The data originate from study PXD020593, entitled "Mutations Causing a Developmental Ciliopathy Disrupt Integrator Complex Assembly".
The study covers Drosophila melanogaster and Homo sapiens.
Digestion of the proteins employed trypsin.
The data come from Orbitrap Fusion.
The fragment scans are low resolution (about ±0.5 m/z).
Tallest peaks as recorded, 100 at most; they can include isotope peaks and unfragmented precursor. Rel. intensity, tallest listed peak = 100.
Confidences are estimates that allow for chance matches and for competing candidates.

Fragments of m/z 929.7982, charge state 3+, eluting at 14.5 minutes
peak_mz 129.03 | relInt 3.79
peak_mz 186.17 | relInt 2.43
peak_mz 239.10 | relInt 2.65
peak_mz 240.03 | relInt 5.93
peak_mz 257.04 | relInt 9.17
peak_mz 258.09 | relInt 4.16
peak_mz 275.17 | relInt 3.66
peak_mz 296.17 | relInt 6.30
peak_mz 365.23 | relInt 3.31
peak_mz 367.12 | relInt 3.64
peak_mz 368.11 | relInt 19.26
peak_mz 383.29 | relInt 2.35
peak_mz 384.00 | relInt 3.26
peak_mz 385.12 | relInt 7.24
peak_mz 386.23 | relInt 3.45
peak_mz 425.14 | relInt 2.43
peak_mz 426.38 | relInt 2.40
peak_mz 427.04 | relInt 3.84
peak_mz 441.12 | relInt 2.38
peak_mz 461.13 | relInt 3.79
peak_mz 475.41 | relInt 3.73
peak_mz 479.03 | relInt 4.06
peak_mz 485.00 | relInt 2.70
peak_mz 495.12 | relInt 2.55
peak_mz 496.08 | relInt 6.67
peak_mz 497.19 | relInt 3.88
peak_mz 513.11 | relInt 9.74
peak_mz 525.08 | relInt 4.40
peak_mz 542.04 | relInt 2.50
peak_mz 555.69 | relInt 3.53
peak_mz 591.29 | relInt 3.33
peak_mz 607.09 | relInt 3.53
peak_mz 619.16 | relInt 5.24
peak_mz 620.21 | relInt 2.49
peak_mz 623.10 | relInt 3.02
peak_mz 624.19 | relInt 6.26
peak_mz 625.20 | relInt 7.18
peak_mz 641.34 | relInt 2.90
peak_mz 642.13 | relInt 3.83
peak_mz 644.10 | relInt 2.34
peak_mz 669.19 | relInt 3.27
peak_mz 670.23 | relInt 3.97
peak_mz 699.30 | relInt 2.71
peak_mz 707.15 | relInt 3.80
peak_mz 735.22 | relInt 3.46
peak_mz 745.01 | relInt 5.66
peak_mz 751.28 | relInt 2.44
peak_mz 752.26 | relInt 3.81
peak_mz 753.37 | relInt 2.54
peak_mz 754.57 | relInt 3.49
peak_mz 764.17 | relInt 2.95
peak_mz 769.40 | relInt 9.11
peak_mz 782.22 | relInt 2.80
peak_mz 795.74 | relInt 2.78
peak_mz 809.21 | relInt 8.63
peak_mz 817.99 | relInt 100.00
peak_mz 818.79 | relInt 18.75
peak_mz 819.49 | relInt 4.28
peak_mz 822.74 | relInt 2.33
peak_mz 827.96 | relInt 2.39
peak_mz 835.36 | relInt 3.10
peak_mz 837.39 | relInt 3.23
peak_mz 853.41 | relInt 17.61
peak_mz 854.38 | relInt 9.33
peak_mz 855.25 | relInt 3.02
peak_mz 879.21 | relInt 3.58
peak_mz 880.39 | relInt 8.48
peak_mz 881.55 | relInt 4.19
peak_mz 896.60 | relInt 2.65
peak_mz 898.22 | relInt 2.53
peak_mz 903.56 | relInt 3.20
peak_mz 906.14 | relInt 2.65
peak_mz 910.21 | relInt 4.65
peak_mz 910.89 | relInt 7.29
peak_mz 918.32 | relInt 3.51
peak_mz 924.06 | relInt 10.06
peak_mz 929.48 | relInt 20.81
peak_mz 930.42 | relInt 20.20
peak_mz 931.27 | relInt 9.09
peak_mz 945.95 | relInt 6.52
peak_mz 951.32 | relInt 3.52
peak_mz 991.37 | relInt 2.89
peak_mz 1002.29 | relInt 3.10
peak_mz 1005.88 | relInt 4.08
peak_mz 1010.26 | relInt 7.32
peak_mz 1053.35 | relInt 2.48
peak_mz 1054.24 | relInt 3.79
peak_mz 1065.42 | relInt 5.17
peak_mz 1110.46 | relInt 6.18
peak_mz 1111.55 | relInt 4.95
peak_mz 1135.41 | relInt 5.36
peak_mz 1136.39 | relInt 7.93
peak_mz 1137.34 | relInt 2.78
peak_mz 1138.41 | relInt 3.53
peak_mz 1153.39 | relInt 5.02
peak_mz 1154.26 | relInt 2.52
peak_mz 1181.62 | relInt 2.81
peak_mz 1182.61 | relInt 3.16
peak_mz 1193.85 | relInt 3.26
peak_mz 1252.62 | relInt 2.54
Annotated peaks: 239.10 is b2-H2O+, 240.03 is b2-NH3+, 257.04 is b2+, 275.17 is y2+, 367.12 is b3-H2O+, 368.11 is b3-NH3+, 385.12 is b3+, 461.13 is y4+, 513.11 is b4+, 624.19 is b5-NH3+, 641.34 is b5+, 751.28 is b6-H2O+, 752.26 is b6-NH3+, 769.40 is y16++ or b6+, 809.21 is y17-H2O++ or y17-NH3++, 817.99 is y17++, 835.36 is y8-H2O+, 853.41 is y8+, 854.38 is y8+ isotope, 880.39 is b7-NH3+, 881.55 is b7-NH3+ isotope, 924.06 is p-H2O+++, 945.95 is y21++, 1110.46 is y11+, 1111.55 is y11+ isotope, 1153.39 is b11+, 1154.26 is b11+ isotope, 1181.62 is y12+, 1252.62 is y13+
Assignment: QQQQQQQAGGAPPTSAAGSLPHGTSVQK [0.99]
Elemental formula: C115H187N39O42; Calculated monoisotopic mass: 2786.3696 Da; Intensity explained: 47%; Cleavages seen: 12 of 27; Protein match: Smrter, isoform G (Smr, M9PGZ8); Observed mass: 2786.373 Da; Residues whose order the peaks leave open: A8-A11, P12-S15, G18-L20, P21-T24, S25-V26, Q27-K28